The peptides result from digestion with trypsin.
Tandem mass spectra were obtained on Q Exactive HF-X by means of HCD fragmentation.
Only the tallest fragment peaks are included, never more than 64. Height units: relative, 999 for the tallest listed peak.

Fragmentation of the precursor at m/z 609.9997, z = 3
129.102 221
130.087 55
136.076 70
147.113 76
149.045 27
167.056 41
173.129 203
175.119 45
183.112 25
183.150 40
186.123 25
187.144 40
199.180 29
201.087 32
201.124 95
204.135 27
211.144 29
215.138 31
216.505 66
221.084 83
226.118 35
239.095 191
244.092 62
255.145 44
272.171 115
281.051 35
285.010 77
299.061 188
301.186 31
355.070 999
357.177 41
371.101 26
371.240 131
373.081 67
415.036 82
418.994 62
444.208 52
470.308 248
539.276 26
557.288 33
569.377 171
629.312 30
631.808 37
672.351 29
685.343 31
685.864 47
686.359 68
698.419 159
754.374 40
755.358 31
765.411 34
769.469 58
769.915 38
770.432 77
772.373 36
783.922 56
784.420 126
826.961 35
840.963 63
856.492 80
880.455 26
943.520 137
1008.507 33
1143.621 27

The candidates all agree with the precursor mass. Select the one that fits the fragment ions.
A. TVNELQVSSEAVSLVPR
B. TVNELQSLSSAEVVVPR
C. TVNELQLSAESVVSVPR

TVNELQSLSSAEVVVPR, labeled B.

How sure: confident
Interpreted peaks: 175.12 y1 | 272.17 y2 | 371.24 y3 | 186.12 y3^2 | 470.31 y4 | 569.38 y5 | 698.42 y6 | 856.49 y8 | 943.52 y9 | 201.12 b2 | 444.21 b4 | 557.29 b5 | 685.34 b6 | 255.15 y2-17 | 183.11 b2-18 | 539.28 b5-18 | 754.37 b7-18 | 755.36 b7-17 | 173.13 a2 | 357.18 int(NEL)